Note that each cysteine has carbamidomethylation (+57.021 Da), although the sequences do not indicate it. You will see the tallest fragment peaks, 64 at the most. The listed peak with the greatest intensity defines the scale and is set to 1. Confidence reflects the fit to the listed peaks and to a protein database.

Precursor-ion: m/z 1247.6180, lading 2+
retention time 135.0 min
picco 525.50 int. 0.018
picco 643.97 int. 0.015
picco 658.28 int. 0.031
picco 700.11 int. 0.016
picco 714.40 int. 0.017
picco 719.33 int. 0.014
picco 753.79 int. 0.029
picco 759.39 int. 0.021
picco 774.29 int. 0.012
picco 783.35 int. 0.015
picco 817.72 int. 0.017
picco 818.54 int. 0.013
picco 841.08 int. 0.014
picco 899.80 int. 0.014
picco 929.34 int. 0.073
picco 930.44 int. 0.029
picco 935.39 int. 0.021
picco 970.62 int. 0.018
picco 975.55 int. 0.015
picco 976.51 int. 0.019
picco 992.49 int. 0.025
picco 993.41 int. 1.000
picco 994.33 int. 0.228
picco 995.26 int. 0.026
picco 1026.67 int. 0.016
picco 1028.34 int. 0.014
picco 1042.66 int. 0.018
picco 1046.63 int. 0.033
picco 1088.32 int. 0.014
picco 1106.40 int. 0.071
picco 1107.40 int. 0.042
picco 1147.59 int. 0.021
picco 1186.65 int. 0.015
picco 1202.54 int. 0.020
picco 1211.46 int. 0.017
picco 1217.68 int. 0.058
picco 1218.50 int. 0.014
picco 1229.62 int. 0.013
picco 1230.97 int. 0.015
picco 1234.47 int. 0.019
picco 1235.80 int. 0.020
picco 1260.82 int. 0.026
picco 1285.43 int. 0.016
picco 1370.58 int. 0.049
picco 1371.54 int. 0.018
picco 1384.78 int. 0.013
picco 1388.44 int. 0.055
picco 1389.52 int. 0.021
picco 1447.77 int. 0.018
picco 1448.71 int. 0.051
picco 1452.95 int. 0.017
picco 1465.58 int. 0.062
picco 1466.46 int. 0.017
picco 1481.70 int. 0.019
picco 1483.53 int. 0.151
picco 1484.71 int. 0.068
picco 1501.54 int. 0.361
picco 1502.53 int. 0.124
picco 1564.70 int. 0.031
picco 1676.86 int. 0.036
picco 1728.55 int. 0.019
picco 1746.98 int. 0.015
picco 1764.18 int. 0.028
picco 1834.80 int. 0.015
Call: SESDLAQSLDTLQLPPGVTM(ox)GYR
Match confidence: high
Mods: oxidation on M20
Chemical formula: C106H172N28O39S
Theoretical neutral mass: 2493.2057 Da
Precursor error: +6.3 ppm
Cleavages seen: 5 of 22
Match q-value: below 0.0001
Source protein: NMN amidohydrolase-like protein YfaY (yfaY, P77808)
Species: Escherichia coli
Fragment matches:
y9: 993.41
y9 M+1: 994.33
b10: 1046.63
y10: 1106.40
y10 M+1: 1107.40
b11: 1147.59
y11-NH3: 1217.68
y11-NH3 M+1: 1218.50
b13-H2O: 1370.58
b13: 1388.44
b13 M+1: 1389.52
y13: 1448.71
b14-H2O: 1483.53
b14: 1501.54
b14 M+1: 1502.53
y15: 1676.86

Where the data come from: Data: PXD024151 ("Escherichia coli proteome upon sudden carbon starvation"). Sample organism: Escherichia coli. The sample: material: cells. Proteolysis: trypsin. Mass spectrometer: LTQ Orbitrap Elite. Fragmentation method: CID. Fragments were measured at unit resolution, so match them within 0.5 m/z.